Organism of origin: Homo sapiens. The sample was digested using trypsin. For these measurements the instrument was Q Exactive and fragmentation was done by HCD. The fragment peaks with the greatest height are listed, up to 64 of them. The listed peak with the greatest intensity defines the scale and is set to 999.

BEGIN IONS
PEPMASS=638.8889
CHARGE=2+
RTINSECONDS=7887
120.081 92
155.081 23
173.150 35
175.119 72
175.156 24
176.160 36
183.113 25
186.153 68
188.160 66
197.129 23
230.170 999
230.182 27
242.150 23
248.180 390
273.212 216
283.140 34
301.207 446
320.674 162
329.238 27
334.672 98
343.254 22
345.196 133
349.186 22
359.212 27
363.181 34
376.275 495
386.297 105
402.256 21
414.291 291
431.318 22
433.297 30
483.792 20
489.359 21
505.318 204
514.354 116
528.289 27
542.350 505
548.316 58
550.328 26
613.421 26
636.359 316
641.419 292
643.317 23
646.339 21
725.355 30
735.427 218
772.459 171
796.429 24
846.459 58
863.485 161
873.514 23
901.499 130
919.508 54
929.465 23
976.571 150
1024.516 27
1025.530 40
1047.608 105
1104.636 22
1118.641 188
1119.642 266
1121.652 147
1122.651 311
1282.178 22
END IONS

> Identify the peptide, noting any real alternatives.
(tmt)-ALQVMEK(tmt)
Conf.: confident, 99%

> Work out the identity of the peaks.
376.275 y_1+ | 505.318 y_2+ | 636.359 y_3+ | 735.427 y_4+ | 863.485 y_5+ | 976.571 y_6+ | 301.207 b_1+ | 414.291 b_2+ | 542.350 b_3+ | 641.419 b_4+ | 772.459 b_5+ | 901.499 b_6+ | 359.212 y_4-H2O++ | 846.459 y_5-NH3+ | 273.212 a_1+ | 386.297 a_2+ | 514.354 a_3+ | 613.421 a_4+ | 242.150 internal-LQ | 230.170 whole tag

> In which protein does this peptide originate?
Small ribosomal subunit protein mS27 (MRPS27, Q92552), residues 259 to 265.

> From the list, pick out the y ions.
y1, y2, y3, y4, y5 and y6.

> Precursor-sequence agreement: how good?
Expected m/z 638.8886; deviation +0.5 ppm.

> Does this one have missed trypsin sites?
None present.